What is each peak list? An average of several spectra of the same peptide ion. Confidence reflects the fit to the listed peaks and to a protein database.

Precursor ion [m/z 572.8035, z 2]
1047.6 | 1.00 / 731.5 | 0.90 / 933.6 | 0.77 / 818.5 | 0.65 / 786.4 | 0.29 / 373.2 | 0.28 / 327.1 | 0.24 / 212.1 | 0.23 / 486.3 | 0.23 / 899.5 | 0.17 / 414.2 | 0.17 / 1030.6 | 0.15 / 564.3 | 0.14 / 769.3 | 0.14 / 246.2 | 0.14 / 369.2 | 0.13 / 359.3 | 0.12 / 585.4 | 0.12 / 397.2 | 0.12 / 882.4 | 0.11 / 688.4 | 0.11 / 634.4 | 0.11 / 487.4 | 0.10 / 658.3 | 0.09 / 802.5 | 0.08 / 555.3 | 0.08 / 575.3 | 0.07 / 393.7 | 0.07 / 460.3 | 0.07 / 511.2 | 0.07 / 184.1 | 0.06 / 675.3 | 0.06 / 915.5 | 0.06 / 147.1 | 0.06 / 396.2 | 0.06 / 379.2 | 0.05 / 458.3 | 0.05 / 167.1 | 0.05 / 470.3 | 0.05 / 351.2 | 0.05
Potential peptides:
#1 PNDSPFQIVK (0.99)
Modified residues: none | Formula: C52H81N13O16 | Intensity explained: 79% | Bonds covered: 9 of 9 | Protein match: Arginase-1 (Arg1, P07824) | Residues: 59-68 | Species: Rattus norvegicus | Residues whose order the peaks leave open: none
What each peak is:
y1+ +K: 147.1
y2+ +V: 246.2
y3+ +I: 359.3
y4+ +Q: 487.4
y5+ +F: 634.4
y6+ +P: 731.5
y7+ +S: 818.5
y8+ +D: 933.6
y9+ +N: 1047.6
b2+ +PN: 212.1
b3+ +D: 327.1
b4+ +S: 414.2
b5+ +P: 511.2
b6+ +F: 658.3
b7+ +Q: 786.4
b8+ +I: 899.5
y4-NH3+: 470.3
y8-H2O+: 915.5
y8-H2O++: 458.3
y9-NH3+: 1030.6
b4-H2O+: 396.2
b4-NH3+: 397.2
b7-NH3+: 769.3
b8-NH3+: 882.4
a2+: 184.1

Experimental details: Origin (species): Rattus norvegicus. MS/MS fragmentation: CID. Expect fragment mass errors of up to 0.5 m/z.